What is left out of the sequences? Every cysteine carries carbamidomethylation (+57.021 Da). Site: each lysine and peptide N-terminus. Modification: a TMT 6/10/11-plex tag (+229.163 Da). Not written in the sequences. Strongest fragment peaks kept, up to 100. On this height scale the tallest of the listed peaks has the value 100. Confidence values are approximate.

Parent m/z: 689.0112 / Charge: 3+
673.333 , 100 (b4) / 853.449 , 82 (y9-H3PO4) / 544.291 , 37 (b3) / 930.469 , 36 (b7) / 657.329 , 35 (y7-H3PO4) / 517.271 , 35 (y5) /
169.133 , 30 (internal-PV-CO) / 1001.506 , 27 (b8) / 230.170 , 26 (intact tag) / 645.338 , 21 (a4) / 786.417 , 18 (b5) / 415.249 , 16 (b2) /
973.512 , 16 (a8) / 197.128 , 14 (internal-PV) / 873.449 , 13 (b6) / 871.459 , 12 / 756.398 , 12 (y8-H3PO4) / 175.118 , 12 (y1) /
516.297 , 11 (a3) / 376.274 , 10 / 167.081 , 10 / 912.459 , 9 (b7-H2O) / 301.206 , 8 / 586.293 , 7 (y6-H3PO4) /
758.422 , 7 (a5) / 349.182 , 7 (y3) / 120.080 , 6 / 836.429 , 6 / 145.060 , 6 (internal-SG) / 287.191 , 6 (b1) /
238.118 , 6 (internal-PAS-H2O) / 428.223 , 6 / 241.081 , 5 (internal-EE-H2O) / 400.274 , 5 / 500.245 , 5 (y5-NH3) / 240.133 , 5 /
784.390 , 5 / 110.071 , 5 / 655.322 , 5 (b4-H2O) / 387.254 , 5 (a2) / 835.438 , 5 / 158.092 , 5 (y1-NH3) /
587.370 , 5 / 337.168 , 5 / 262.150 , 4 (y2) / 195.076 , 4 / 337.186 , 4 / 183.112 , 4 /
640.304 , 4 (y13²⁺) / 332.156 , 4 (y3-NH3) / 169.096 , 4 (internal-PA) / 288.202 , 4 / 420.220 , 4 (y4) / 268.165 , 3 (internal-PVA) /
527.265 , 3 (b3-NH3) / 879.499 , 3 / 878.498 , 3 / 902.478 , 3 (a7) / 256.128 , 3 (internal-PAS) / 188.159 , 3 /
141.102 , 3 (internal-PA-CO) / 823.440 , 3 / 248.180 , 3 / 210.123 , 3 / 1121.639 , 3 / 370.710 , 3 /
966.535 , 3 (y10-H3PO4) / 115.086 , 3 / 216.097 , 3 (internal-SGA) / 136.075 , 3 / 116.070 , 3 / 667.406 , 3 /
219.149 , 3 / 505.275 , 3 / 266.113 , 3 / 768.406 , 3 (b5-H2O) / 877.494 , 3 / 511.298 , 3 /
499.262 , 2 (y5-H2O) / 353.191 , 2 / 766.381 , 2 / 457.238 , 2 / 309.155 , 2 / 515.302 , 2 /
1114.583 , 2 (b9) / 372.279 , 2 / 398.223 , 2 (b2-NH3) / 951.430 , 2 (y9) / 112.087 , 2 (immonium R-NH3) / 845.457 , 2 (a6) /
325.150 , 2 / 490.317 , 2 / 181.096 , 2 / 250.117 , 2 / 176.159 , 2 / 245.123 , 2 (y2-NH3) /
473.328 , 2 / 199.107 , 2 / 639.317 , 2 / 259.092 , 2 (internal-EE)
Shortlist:
* GQEEISGALPVAS[Phospho]PASSR 99%
Modified residues: phosphorylation on S13; Theoretical neutral mass: 2064.0092 Da; Mass error: +1.3 ppm; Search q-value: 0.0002; Protein: Methionine synthase reductase (MTRR, Q9UBK8); Location: 159-176; Taxon: Homo sapiens; Precursor neutral mass: 2064.012 Da

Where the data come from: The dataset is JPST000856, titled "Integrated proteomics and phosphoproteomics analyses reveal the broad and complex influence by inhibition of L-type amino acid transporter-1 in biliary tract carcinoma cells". Biological source: Homo sapiens. Experimental condition: strain: KKU-100; material: biliary tract cancer cells; extract: IMAC phosphopeptide enrichment. Digestion protease: trypsin. Run on Q Exactive.